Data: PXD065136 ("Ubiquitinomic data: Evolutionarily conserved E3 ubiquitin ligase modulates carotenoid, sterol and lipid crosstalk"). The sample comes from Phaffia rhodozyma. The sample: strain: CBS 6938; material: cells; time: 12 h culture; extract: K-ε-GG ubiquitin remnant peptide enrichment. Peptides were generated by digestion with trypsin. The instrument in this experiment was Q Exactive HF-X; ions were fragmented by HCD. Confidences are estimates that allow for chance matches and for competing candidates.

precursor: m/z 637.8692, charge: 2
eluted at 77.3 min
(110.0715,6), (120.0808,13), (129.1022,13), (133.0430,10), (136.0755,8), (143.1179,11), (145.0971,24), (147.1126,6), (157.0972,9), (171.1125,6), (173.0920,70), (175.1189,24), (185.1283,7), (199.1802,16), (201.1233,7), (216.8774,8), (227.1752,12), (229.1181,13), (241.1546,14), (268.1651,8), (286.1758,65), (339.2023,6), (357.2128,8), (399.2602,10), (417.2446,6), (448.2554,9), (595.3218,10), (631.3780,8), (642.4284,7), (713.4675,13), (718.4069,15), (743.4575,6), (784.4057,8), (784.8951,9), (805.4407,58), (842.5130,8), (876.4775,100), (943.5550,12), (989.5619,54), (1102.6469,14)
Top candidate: TALLASSTLLER
Confidence in the match: 99%
Modified residues: none | Elemental formula: C55H99N15O19 | Intensity explained: 69% | Cleavages seen: 8 of 11 | Protein: Ubiquitin carboxyl-terminal hydrolase (A0A0F7SJM2) | Organism: Phaffia rhodozyma | Neutral mass: 1273.724 Da | Residues the ladder does not order: T1-A2, T8-L9, L10-E11
Assigned peaks:
| m/z | ion |
|---|---|
| 145.0971 | a2 |
| 173.0920 | b2 |
| 175.1189 | y1 |
| 185.1283 | int(AL) |
| 199.1802 | int(LL-CO) |
| 227.1752 | int(LL) |
| 268.1651 | b3-H2O |
| 286.1758 | b3 |
| 399.2602 | b4 |
| 417.2446 | y3 |
| 631.3780 | y5 |
| 718.4069 | y6 |
| 805.4407 | y7 |
| 876.4775 | y8 |
| 989.5619 | y9 |
| 1102.6469 | y10 |